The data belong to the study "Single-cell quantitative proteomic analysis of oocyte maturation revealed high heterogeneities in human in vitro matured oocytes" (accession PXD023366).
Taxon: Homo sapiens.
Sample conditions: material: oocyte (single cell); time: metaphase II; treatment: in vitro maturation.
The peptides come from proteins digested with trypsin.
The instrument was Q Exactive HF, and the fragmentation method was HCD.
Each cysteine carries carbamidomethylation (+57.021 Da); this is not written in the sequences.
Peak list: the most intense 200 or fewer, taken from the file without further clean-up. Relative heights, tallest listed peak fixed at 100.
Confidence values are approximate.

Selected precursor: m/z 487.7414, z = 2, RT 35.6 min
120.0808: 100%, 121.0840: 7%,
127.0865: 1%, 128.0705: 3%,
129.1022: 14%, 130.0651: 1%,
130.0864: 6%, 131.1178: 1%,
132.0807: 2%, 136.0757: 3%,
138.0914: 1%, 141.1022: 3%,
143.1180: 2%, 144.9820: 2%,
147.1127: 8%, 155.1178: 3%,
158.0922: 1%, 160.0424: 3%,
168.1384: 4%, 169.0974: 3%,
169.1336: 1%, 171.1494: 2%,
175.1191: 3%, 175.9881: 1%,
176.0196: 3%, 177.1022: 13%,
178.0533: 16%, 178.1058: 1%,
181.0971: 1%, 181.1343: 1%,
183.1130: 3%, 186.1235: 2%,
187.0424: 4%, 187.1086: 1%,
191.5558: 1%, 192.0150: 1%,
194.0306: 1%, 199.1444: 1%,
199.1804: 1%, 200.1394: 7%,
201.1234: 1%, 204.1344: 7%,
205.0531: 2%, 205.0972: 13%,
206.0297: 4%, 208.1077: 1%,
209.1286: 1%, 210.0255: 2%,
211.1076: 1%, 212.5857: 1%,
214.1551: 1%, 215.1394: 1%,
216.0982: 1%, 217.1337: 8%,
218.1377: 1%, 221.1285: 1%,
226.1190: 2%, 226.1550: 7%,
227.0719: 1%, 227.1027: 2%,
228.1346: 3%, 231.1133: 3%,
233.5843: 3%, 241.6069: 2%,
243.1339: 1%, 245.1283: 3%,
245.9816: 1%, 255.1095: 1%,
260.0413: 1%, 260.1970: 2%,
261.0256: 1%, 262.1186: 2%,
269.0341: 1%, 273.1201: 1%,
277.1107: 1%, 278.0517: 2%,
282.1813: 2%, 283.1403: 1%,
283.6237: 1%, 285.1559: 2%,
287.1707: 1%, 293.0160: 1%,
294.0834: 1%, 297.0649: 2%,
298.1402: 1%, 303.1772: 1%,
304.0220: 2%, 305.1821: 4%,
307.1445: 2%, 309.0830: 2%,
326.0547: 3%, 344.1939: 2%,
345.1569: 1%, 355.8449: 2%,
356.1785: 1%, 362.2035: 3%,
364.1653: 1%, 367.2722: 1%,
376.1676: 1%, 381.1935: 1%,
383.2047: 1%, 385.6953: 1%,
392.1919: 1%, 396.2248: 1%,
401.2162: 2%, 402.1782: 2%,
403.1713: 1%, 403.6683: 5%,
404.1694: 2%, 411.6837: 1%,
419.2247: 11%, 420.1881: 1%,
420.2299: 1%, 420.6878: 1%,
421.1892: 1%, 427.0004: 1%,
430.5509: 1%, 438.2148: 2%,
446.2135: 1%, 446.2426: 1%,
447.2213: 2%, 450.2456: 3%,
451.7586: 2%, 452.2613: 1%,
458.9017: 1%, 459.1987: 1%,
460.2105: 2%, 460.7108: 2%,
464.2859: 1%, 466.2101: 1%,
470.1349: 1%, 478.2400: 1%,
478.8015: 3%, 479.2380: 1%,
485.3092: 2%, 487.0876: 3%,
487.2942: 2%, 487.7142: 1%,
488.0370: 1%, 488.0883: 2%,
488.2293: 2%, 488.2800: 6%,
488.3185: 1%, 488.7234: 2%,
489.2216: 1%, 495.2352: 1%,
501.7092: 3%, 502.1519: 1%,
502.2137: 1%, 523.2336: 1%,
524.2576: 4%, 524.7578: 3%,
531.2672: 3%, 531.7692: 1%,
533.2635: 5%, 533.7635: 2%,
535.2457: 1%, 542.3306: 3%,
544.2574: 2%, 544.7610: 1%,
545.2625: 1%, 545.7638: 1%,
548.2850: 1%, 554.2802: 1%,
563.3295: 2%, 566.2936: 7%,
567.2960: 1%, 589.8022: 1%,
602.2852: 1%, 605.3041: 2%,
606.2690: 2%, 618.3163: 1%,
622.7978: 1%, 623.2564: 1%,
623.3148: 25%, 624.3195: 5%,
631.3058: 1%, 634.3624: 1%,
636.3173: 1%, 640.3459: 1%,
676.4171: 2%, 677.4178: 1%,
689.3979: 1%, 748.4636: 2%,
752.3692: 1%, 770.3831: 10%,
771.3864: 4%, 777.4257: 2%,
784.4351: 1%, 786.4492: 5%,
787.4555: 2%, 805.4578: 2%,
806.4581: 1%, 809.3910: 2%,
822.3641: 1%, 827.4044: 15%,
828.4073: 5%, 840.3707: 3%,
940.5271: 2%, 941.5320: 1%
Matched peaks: 120.0808 = immonium F; 121.0840 = immonium F iso1; 129.1022 = y1-H2O; 130.0864 = y1-NH3; 147.1127 = y1; 177.1022 = a2; 178.1058 = a2 iso1; 186.1235 = y2-H2O; 187.1086 = y2-NH3; 204.1344 = y2; 205.0972 = b2; 216.0982 = int GGT; 262.1186 = int GFG; 273.1201 = int GGTG; 287.1707 = y3-H2O; 305.1821 = y3; 344.1939 = y4-H2O; 362.2035 = y4; 385.6953 = y8(2+); 401.2162 = y5-H2O; 419.2247 = y5; 420.2299 = y5 iso1; 548.2850 = y6-H2O; 566.2936 = y6; 567.2960 = y6 iso1; 605.3041 = y7-H2O; 623.3148 = y7; 624.3195 = y7 iso1; 752.3692 = y8-H2O; 770.3831 = y8; 771.3864 = y8 iso1; 809.3910 = y9-H2O; 827.4044 = y9; 828.4073 = y9 iso1
Interpretation: FGFGFGGTGK (confidence 99%)
PTMs: none | Chemical formula: C47H63N11O12 | Theoretical neutral mass: 973.4658 Da | Error: +2.5 ppm | Share of listed intensity explained: 47% | Bonds covered: 9 of 9 | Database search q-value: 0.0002 | Taxon: Homo sapiens | Observed mass: 973.468 Da